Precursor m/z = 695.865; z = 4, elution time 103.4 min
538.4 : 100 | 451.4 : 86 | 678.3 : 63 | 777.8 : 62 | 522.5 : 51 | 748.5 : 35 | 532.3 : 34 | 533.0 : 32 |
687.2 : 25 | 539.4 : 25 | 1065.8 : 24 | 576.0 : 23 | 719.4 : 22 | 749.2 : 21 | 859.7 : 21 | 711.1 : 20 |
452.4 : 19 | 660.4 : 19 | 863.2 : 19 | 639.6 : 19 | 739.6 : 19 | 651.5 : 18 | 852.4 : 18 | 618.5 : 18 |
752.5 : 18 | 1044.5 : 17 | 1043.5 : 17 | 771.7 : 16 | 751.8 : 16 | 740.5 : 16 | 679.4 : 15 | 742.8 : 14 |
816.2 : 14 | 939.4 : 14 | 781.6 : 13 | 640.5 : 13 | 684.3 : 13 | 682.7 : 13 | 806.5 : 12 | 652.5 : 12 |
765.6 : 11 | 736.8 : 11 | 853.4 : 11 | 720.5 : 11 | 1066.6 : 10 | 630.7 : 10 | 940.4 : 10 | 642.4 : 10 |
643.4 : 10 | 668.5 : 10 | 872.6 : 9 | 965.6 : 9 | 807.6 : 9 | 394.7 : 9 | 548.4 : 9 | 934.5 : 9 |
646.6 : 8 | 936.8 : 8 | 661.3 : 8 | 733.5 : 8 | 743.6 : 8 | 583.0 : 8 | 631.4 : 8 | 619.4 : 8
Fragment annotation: {"451.4": "y1", "452.4": "y1 iso1", "532.3": "b7++", "538.4": "y2", "539.4": "y2 iso1", "618.5": "b3", "619.4": "b3 iso1", "651.5": "y3", "719.4": "b4", "720.5": "b4 iso1", "806.5": "b5", "816.2": "y11++", "859.7": "y12++", "934.5": "b6", "936.8": "b14++", "1065.8": "b16++"}
Interpretation: [+304.2071]-AEITSQESQISTYEEELSK[+304.2071], 99%
Bond coverage: 10 of 18
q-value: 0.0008
Protein: Epidermal growth factor receptor pathway substrate 15 (Eps15, A0A8I5YC99)
Protein positions: 467-485
Taxon: Rattus norvegicus
Observed mass: 2779.431 Da

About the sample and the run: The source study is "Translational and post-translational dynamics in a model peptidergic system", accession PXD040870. The sample was sourced from Rattus norvegicus. Protease for the digest: trypsin. Recorded with CID fragmentation (instrument: Orbitrap Fusion Lumos). Low-resolution MS/MS; allow 0.5 m/z on fragment masses.